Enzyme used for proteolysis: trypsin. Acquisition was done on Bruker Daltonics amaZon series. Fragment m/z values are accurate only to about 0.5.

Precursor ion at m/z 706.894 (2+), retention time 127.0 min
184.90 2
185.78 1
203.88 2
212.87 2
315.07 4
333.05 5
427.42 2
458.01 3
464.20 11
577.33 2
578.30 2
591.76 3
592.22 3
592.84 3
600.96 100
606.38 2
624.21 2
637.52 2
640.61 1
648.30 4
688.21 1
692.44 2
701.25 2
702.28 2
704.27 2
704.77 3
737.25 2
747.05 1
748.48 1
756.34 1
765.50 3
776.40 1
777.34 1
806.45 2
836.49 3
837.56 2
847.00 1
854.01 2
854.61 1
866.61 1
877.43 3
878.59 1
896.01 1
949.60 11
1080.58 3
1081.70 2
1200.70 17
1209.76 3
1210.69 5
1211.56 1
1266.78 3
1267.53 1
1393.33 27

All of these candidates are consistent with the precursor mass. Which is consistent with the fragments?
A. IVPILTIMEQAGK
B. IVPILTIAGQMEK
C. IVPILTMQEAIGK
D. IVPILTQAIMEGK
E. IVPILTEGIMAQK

Option D: IVPILTQAIMEGK. Count the b and y ions that match: 9 for A, 9 for B, 9 for C, 17 for D and 7 for E.

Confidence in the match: high, 99%
Identified fragments: [(315.07, "y3-H2O"), (333.05, "y3"), (464.20, "y4"), (577.33, "y5"), (591.76, "y11-H2O^2"), (600.96, "y11^2"), (637.52, "b6"), (648.30, "y6"), (765.50, "b7"), (836.49, "b8"), (877.43, "y8"), (878.59, "y8 13C"), (949.60, "b9"), (1080.58, "b10"), (1081.70, "b10 13C"), (1200.70, "y11"), (1209.76, "b11"), (1266.78, "b12")]